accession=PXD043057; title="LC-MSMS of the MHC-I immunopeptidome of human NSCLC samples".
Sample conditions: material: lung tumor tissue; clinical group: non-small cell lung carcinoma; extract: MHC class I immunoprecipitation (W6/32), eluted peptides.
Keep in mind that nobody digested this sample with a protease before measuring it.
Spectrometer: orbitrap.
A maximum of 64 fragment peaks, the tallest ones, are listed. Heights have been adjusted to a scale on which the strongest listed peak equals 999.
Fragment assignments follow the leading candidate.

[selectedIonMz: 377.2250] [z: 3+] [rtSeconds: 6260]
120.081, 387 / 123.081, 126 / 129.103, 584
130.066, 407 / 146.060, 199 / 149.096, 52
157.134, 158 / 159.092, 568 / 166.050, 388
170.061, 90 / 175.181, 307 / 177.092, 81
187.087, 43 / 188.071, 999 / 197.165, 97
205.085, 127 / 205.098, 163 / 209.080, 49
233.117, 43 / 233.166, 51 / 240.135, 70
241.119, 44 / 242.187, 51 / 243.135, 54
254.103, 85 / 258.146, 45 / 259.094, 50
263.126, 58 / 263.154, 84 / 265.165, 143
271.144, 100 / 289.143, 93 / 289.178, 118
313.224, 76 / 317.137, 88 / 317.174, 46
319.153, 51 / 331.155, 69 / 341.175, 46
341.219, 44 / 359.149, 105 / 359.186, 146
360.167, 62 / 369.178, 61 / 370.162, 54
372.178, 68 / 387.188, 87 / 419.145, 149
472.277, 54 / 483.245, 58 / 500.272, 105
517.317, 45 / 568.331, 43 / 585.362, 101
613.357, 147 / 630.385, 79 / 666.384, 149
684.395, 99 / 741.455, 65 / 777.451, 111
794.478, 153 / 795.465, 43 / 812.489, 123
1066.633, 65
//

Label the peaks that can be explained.
| m/z | ion |
|---|---|
| 205.098 | y1+ +W |
| 517.317 | y4+ +KAI |
| 258.146 | b2+ +KE |
| 387.188 | b3+ +E |
| 500.272 | b4+ +L |
| 613.357 | b5+ +L |
| 741.455 | b6+ +K |
| 812.489 | b7+ +A |
| 187.087 | y1-H2O+ |
| 240.135 | b2-H2O+ |
| 241.119 | b2-NH3+ |
| 369.178 | b3-H2O+ |
| 370.162 | b3-NH3+ |
| 483.245 | b4-NH3+ |
| 794.478 | b7-H2O+ |
| 795.465 | b7-NH3+ |
| 472.277 | a4+ |
| 585.362 | a5+ |
| 313.224 | int(LKA) |
| 372.178 | int(EEL) |
| 159.092 | imm(W) |

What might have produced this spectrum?
* KEELLKAIW (very high)

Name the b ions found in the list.
b2, b3, b4, b5, b6 and b7.